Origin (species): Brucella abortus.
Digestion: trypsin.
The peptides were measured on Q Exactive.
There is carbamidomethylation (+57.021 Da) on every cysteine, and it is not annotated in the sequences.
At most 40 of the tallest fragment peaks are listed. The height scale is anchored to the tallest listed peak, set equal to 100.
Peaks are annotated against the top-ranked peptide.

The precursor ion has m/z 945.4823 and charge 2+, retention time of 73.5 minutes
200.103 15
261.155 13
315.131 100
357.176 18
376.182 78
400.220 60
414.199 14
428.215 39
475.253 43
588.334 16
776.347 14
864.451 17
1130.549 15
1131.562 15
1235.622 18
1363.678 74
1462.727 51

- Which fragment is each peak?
  261.155 = y3; 376.182 = y4; 475.253 = y5; 588.334 = y6; 864.451 = y8; 1235.622 = y11; 1363.678 = y13; 1462.727 = y14; 200.103 = b3; 315.131 = b4; 428.215 = b5; 400.220 = a5; 357.176 = internal GADI

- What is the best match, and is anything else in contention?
  AGADIVGAEELFEIVN(+0.98)GGK
Confidence: 99%

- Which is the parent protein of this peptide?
  Large ribosomal subunit protein uL1 (rplA, Q57CP5), residues 90 to 108.

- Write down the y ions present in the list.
  y3, y4, y5, y6, y8, y11, y13 and y14.